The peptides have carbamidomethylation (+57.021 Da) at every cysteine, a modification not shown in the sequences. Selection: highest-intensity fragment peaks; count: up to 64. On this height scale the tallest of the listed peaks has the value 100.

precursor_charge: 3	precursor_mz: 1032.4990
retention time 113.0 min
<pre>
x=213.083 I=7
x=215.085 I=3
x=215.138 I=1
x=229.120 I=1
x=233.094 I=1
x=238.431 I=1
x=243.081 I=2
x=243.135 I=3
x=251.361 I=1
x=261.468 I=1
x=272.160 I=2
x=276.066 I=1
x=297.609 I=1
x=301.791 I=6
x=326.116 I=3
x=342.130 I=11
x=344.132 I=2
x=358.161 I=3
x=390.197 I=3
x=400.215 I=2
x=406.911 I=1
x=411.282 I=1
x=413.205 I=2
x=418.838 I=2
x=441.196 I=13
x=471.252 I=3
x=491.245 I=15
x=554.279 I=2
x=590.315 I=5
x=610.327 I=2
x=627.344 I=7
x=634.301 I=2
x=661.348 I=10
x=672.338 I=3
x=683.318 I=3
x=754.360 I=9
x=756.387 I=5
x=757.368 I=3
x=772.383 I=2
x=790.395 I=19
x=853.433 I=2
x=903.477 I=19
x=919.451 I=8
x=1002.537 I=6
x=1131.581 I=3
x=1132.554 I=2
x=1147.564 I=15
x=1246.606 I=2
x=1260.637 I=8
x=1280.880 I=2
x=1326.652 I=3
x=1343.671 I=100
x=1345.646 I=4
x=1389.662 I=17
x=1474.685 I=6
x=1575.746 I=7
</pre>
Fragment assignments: y12 1343.67 | y7 790.40 | y8 903.48 | y4 491.25 | b11 1147.56 | int PDEV 441.20 | int PDE 342.13 | y6 661.35 | b9 919.45 | b12 1260.64 | b7 627.34 | y14 1575.75 | y9 1002.54 | y13 1474.69 | y5 590.32 | b8 756.39 | int MT-H2O 215.09 | y12^2 672.34 | y10 1131.58 | int PDEVIE 683.32 | y3 390.20 | y12-NH3 1326.65 | b5 471.25 | int LE 243.14 | int DLE 358.16 | y11 1246.61 | y7-H2O 772.38 | b4 400.22 | b7-NH3 610.33 | int PDEVI 554.28 | b3 272.16 | int VE 229.12 | int LE-CO 215.14 | int MT 233.09
Rank 1: TGLQAGVEYLDLEMTMPDEVIEAVTNEK (high)
Modifications: none; Molecular formula: C133H215N31O49S2; Monoisotopic mass: 3094.4726 Da; Precursor error: +0.8 ppm; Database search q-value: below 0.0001; Organism: Sordaria macrospora; Precursor neutral mass: 3094.475 Da

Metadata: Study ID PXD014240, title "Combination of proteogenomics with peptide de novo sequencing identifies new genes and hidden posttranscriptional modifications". The analysed material came from Sordaria macrospora. Recorded for this sample: strain: R19027 (wild type); genotype: wild type; genome: PRJNA391581; material: mycelium; time: 7 days; medium: BMM liquid medium; method: trypsin digestion, pH 8. The digestion used trypsin.